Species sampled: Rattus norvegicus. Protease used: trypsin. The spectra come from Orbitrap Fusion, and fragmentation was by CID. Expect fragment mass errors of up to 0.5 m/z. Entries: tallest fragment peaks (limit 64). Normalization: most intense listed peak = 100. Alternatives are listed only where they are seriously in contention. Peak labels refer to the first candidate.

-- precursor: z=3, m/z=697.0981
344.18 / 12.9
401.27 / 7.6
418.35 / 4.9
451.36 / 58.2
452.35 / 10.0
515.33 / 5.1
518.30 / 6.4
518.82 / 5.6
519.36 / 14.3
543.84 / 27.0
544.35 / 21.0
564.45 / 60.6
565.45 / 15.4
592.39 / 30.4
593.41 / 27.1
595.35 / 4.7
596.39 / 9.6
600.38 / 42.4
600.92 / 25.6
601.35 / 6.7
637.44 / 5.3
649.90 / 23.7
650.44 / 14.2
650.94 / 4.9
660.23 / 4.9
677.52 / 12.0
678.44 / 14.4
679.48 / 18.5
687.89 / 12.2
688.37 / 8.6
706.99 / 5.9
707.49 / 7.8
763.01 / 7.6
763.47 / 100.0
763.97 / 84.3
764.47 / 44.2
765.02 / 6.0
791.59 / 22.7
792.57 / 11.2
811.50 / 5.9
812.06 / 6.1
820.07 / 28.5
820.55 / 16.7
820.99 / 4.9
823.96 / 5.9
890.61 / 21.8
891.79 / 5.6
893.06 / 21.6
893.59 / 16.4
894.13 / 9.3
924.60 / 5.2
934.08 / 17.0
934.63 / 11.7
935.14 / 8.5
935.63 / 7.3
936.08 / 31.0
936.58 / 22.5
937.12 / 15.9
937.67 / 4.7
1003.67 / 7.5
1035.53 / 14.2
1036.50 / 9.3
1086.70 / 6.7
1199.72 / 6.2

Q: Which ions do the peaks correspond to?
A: 451.36 -> y1 +K[+304.2054], 564.45 -> y2 +L, 677.52 -> y3 +L, 791.59 -> y4 +N, 890.61 -> y5 +V, 1003.67 -> y6 +I, 1086.70 -> b7, 543.84 -> b7²⁺, 1199.72 -> b8 +I, 600.38 -> b8²⁺, 649.90 -> b9²⁺ +V, 706.99 -> b10²⁺ +N, 763.47 -> b11²⁺ +L, 820.07 -> b12²⁺ +L, 452.35 -> y1 iso1, 565.45 -> y2 iso1, 792.57 -> y4 iso1, 891.79 -> y5 iso1

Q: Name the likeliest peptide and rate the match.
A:
* [+42.0106]-AALK[+304.2054]DQLIVNLLK[+304.2054] - 98%

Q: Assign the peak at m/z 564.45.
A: At m/z 564.45 the ion is y2, which denotes the last 2 residues (LK), charge 1+.